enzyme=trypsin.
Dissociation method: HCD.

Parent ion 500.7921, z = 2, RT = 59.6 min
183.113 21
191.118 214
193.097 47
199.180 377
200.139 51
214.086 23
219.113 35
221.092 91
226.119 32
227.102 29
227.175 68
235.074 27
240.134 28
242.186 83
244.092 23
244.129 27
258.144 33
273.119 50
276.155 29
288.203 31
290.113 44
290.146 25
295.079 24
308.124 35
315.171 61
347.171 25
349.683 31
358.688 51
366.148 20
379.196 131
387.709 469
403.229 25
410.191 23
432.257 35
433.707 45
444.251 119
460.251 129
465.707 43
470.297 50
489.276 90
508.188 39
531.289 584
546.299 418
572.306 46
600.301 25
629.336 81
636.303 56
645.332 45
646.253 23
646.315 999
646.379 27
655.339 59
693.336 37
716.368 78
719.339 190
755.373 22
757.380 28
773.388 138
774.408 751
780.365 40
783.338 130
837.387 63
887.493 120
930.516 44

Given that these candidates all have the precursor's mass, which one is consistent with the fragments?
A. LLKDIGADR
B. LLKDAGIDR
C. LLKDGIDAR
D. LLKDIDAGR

Answer: B, LLKDAGIDR.

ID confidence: almost certain, 99%
What each peak is: 199.180 (a2), 227.175 (b2), 242.186 (int(LK)), 244.092 (int(DAG)), 244.129 (int(KD)), 273.119 (y2-NH3), 290.146 (y2), 379.196 (y7-NH3 2+), 387.709 (y7 2+), 403.229 (y3), 444.251 (y8 2+), 460.251 (y4), 470.297 (b4), 531.289 (y5), 646.315 (y6), 757.380 (y7-NH3), 774.408 (y7), 887.493 (y8)